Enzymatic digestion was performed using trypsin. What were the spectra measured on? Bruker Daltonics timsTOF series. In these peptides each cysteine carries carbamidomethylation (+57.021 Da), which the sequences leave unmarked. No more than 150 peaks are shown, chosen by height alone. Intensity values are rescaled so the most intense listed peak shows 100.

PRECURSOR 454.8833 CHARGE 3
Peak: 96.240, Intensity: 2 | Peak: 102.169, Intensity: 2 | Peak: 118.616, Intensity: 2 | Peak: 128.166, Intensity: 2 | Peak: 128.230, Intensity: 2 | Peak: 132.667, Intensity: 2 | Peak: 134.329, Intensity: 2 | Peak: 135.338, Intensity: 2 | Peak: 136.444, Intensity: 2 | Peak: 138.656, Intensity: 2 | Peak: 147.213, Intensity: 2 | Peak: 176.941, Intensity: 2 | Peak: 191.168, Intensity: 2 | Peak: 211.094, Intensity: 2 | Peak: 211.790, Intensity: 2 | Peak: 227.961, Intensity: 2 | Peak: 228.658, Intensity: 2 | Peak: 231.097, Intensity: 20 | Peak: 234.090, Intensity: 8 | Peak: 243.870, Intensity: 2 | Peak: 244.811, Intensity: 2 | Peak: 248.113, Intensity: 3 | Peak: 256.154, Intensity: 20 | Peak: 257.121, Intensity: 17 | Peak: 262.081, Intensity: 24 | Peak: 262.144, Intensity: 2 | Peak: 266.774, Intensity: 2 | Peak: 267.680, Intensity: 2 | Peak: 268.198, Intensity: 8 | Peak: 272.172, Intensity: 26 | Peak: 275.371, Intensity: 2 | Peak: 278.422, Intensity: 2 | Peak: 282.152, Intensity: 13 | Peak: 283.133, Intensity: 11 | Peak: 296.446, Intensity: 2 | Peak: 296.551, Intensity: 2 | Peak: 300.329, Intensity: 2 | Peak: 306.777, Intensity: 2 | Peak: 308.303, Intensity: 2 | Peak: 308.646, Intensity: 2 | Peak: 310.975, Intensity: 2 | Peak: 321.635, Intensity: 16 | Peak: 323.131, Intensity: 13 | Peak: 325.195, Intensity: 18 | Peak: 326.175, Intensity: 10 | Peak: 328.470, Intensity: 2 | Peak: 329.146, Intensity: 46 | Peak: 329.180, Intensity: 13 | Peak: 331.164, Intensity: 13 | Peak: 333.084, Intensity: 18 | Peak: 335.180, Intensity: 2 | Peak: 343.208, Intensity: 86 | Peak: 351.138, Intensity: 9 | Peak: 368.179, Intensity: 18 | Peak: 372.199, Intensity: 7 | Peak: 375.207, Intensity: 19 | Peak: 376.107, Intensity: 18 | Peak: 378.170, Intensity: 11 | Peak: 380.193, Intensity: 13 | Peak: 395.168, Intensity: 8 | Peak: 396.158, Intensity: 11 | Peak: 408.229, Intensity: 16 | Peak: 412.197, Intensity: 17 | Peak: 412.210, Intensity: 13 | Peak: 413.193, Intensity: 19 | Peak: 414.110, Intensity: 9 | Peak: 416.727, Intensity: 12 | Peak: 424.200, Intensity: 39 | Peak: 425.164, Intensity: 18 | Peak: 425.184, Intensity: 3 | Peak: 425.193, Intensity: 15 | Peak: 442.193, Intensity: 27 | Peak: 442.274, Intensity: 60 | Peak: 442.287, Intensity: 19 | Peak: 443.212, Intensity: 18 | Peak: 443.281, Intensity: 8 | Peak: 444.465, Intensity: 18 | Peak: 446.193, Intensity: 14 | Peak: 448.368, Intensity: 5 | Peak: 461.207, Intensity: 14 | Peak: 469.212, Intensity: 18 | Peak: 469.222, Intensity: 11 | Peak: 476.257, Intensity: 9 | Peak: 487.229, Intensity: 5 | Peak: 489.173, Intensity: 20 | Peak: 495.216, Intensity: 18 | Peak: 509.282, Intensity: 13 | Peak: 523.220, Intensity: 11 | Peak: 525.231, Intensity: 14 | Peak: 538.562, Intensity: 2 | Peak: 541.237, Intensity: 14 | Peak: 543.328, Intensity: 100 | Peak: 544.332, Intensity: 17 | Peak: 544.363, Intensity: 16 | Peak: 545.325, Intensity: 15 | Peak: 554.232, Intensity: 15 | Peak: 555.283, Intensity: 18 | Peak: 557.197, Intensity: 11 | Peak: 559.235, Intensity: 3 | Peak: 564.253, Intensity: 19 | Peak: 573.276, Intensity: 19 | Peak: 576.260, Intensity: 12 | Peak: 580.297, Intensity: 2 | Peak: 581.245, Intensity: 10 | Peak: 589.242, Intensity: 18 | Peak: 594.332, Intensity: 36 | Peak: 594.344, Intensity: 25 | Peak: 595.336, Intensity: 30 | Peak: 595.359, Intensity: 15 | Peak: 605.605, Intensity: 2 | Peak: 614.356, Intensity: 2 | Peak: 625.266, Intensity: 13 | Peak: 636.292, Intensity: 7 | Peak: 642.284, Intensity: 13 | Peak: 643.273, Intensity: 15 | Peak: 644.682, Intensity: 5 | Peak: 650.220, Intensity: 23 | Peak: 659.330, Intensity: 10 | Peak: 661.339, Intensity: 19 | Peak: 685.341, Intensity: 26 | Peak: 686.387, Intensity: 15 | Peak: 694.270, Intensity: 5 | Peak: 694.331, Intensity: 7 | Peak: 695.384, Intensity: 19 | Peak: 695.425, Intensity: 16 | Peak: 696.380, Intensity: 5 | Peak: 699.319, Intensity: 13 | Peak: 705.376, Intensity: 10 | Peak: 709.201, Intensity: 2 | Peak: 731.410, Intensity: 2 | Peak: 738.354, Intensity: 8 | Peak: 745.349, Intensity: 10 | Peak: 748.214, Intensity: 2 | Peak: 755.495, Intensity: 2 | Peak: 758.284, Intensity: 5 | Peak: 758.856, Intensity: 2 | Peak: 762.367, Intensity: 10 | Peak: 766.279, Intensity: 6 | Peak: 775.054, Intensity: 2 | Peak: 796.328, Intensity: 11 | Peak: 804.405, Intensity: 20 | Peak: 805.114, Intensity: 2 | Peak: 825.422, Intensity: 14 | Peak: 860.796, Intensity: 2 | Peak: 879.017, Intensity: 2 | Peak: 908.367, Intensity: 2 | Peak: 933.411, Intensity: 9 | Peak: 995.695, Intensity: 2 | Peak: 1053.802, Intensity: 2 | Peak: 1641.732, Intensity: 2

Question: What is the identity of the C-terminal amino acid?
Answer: R, arginine.

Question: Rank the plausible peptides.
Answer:
1. EAQTETCTVAPR: very strong, 99%

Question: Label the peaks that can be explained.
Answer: [(272.172, "y2"), (343.208, "y3"), (442.274, "y4"), (543.328, "y5"), (804.405, "y7"), (329.146, "b3"), (559.235, "b5"), (325.195, "y3-H2O"), (685.341, "y6-H2O"), (443.281, "y4 isotope"), (544.332, "y5 isotope")]

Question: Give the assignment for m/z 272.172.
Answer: mz=272.172; ion=y2; description=the last 2 residues (PR), charge 1+

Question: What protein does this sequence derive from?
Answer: Trefoil factor 1 (TFF1, P04155, Homo sapiens), residues 25 to 36.

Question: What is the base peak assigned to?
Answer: The signal at m/z 543.328 is annotated y5: the last 5 residues (TVAPR), charge 1+.